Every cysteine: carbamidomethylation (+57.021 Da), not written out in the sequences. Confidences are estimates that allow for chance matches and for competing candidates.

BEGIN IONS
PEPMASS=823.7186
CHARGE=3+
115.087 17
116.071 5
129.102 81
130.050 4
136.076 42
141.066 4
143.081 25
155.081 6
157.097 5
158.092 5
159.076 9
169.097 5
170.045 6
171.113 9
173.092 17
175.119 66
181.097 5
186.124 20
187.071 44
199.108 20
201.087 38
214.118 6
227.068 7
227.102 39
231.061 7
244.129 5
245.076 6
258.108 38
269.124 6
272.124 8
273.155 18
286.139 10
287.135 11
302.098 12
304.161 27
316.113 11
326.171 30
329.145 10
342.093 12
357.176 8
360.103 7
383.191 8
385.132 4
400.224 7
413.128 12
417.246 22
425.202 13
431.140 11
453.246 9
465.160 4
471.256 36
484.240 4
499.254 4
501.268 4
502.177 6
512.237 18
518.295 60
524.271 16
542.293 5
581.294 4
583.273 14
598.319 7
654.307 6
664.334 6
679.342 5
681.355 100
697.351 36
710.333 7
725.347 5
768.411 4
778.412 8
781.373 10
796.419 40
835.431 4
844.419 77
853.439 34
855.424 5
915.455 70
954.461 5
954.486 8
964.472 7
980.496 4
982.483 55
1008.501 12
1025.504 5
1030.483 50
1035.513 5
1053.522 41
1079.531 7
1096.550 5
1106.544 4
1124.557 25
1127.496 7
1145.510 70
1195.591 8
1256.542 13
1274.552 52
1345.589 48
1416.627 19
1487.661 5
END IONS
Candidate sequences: {"SGKPTPEVGEAAAEDDAYYTIER": 0.99}
Modifications: none
Chemical formula: C106H161N27O41
Theoretical neutral mass: 2468.1343 Da
Precursor error: -0.1 ppm
Backbone bonds with an ion: 18 of 22
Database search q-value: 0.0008
Precursor neutral mass: 2468.134 Da
Stretches of unproven order: S1-K3, P4-T5, P6-E7
Peak assignments: 115.087 internal AA-CO | 129.102 internal VG-CO | 136.076 imm. Y | 143.081 internal AA | 157.097 internal VG | 158.092 y1-NH3 | 159.076 internal GE-CO | 171.113 internal PT-CO | 173.092 internal EA-CO | 175.119 y1 | 181.097 internal PT-H2O | 186.124 internal GK | 187.071 internal GE | 199.108 internal PT | 201.087 internal EA | 214.118 internal AAA | 227.068 internal ED-H2O | 227.102 internal PE | 231.061 internal DD | 245.076 internal ED | 258.108 internal GEA | 272.124 internal EAA | 273.155 b3 | 286.139 internal EVG | 287.135 y2-NH3 | 302.098 internal DDA | 304.161 y2 | 316.113 internal AED | 326.171 internal PEV | 329.145 internal GEAA | 342.093 internal EDD-H2O | 357.176 internal VGEA | 360.103 internal EDD | 383.191 internal PEVG | 417.246 y3 | 425.202 internal PTPE | 431.140 internal AEDD | 453.246 b5-H2O | 465.160 internal DDAY | 471.256 b5 | 501.268 y4-NH3 | 512.237 internal PEVGE | 518.295 y4 | 524.271 internal PTPEV | 581.294 internal PTPEVG | 583.273 internal PEVGEA | 654.307 b14-NH3++ | 664.334 y5-NH3 | 679.342 b7-H2O | 681.355 y5 | 697.351 b7 | 778.412 b8-H2O | 796.419 b8 | 835.431 b9-H2O | 844.419 y6 | 853.439 b9 | 915.455 y7 | 954.486 a10 | 964.472 b10-H2O | 982.483 b10 | 1030.483 y8 | 1035.513 b11-H2O | 1053.522 b11 | 1106.544 b12-H2O | 1124.557 b12 | 1127.496 y9-H2O | 1145.510 y9 | 1195.591 b13 | 1256.542 y10-H2O | 1274.552 y10 | 1345.589 y11 | 1416.627 y12 | 1487.661 y13

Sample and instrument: Organisms in this study: Spodoptera frugiperda and Trichoplusia ni. Sample conditions: strain: Sf21; material: cells; extract: tryptic peptides, high pH reversed-phase prefractionated; method: MaxQuant Andromeda peak list, HCD FTMS. The proteins were cleaved with trypsin. Charge deconvolution was applied to those fragments whose charge was readable.